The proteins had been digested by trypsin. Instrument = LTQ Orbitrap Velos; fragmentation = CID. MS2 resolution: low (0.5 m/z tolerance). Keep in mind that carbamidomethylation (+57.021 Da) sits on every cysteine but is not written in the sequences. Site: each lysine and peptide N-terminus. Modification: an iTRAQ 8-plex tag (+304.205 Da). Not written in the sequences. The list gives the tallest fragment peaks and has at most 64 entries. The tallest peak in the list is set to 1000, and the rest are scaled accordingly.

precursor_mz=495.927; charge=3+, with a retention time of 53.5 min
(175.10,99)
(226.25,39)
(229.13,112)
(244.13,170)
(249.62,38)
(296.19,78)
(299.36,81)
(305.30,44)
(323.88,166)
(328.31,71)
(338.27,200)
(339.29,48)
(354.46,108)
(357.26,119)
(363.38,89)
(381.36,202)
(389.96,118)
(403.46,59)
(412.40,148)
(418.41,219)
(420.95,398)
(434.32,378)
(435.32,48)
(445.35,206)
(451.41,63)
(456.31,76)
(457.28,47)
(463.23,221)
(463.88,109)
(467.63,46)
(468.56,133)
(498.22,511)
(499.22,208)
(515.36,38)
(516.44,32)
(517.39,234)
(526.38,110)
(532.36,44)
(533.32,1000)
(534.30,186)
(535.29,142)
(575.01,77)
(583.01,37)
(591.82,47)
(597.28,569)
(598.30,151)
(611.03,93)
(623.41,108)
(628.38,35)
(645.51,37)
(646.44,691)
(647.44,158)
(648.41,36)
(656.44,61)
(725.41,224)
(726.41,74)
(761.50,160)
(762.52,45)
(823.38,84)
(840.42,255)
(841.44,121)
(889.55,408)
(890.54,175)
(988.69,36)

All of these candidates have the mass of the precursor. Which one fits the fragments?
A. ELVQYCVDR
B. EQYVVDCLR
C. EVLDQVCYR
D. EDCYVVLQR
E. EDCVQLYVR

C fits best.

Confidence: high
Assigned peaks: [(175.10, "y1"), (249.62, "y3^2"), (299.36, "y4^2"), (323.88, "b3^2"), (338.27, "y2"), (363.38, "y5^2"), (381.36, "b4^2"), (420.95, "y6^2"), (434.32, "b1"), (435.32, "b1+i"), (445.35, "b5^2"), (498.22, "y3"), (499.22, "y3+i"), (515.36, "b2-18"), (533.32, "b2"), (534.30, "b2+i"), (575.01, "b7^2"), (597.28, "y4"), (598.30, "y4+i"), (628.38, "b3-18"), (646.44, "b3"), (647.44, "b3+i"), (656.44, "b8^2"), (725.41, "y5"), (726.41, "y5+i"), (761.50, "b4"), (762.52, "b4+i"), (823.38, "y6-17"), (840.42, "y6"), (841.44, "y6+i"), (889.55, "b5"), (890.54, "b5+i"), (988.69, "b6")]